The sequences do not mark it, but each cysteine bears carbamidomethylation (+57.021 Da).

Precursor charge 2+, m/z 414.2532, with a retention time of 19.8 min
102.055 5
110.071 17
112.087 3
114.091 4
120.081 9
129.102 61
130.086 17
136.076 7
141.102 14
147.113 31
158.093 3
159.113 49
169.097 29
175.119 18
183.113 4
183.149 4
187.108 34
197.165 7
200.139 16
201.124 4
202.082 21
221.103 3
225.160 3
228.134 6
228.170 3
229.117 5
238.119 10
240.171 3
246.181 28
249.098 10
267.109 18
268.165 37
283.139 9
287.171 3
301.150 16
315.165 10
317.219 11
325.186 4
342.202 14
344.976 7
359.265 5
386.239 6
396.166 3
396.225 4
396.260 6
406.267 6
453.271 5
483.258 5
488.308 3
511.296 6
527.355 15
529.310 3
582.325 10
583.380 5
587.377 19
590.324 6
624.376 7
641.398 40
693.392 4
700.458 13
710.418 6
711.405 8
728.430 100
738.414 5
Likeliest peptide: VSNIPAVK, 0.65; alternatively VSNLPAVK, 0.30
The I/L forms fit the peaks equally well.
Precursor neutral mass: 826.492 Da
Annotated peaks (best match):
728.430,y7
129.102,y1-H2O
159.113,a2
641.398,y6
268.165,int PAV
187.108,b2
147.113,y1
169.097,b2-H2O
246.181,y2
202.082,int SN
130.086,y1-NH3
200.139,int NI-CO
301.150,b3
527.355,y5
317.219,y3
582.325,b6
315.165,int SNI
283.139,b3-H2O
711.405,y7-NH3
624.376,y6-NH3
710.418,y7-H2O
396.260,y4-H2O
228.134,int NI
325.186,int NIP
396.225,b4-H2O
228.170,y2-H2O

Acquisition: The peptides come from proteins digested with trypsin. These spectra were measured on Q Exactive HF-X.